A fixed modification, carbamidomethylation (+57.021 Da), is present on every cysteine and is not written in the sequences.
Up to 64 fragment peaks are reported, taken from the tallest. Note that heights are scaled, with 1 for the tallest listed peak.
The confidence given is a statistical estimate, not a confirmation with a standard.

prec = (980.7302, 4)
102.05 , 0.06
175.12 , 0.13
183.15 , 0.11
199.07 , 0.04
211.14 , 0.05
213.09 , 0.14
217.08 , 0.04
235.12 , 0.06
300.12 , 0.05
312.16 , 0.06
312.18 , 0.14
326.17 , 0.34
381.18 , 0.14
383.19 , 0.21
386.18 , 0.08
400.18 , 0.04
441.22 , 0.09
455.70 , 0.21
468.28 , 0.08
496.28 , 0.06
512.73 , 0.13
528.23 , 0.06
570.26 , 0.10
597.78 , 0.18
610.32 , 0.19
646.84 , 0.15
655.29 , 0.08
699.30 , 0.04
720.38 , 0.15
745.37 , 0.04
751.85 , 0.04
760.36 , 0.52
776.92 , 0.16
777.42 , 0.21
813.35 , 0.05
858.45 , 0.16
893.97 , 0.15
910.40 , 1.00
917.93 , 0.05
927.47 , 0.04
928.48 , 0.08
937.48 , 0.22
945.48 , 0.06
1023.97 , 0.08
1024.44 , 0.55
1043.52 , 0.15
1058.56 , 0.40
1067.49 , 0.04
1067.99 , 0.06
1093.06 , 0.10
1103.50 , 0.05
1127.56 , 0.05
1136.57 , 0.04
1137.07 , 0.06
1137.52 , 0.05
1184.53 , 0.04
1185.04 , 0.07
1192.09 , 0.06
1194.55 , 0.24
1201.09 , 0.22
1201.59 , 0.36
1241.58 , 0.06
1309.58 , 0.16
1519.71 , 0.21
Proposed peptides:
  (+43.01)-EGRPVYISLPHFLYASPDVSEPIDGLNPNEEEHR (99%)
Theoretical neutral mass: 3918.8813 Da
Precursor mass error: +2.7 ppm
Backbone bonds with an ion: 25 of 33
Taxon: Homo sapiens
Neutral mass: 3918.892 Da
Residues whose order the peaks leave open: E1-R3, P4-Y6, P10-H11, Y14-A15, P17-D18, P22-I23
Peak identities: immonium E (102.05) | y1 (175.12) | int(LP-CO) (183.15) | int(SE-H2O) (199.07) | int(LP) (211.14) | int(PD) (213.09) | int(SE) (217.08) | int(PH) (235.12) | int(SPD) (300.12) | int(PDV) (312.16) | y2 (312.18) | int(PID) (326.17) | int(PIDG) (383.19) | b3 (386.18) | int(DGLN) (400.18) | y3 (441.22) | y7++ (455.70) | int(PIDGL) (496.28) | y8++ (512.73) | int(PDVSE) (528.23) | y4 (570.26) | y10++ (597.78) | int(PIDGLN) (610.32) | b11++ (646.84) | y11++ (655.29) | y5 (699.30) | b12++ (720.38) | b6 (745.37) | y13-NH3++ (751.85) | y13++ (760.36) | b13++ (776.92) | b13++ iso1 (777.42) | y6 (813.35) | b7 (858.45) | b15++ (893.97) | y7 (910.40) | y16++ (917.93) | b8-H2O (927.47) | b16++ (937.48) | b8 (945.48) | y18++ (1023.97) | y8 (1024.44) | b18++ (1043.52) | b9 (1058.56) | y19++ (1067.49) | y19++ iso1 (1067.99) | b19++ (1093.06) | b20-H2O++ (1127.56) | b20++ (1136.57) | b20++ iso1 (1137.07) | y9 (1137.52) | y21++ (1184.53) | y21++ iso1 (1185.04) | b21-H2O++ (1192.09) | y10 (1194.55) | b21++ (1201.09) | b21++ iso1 (1201.59) | y11 (1309.58) | y13 (1519.71)

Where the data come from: Sample from Homo sapiens. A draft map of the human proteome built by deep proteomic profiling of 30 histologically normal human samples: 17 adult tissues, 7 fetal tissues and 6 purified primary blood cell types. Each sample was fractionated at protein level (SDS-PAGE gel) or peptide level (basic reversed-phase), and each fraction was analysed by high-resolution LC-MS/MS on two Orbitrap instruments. Sample conditions: clinical group: histologically normal; time: adult; material: platelets; extract: basic reversed-phase peptide fractionation; method: basic reversed-phase fractionation, LTQ Orbitrap Velos; fraction: 16. Peptides were generated by digestion with trypsin. Tandem mass spectra were obtained by HCD.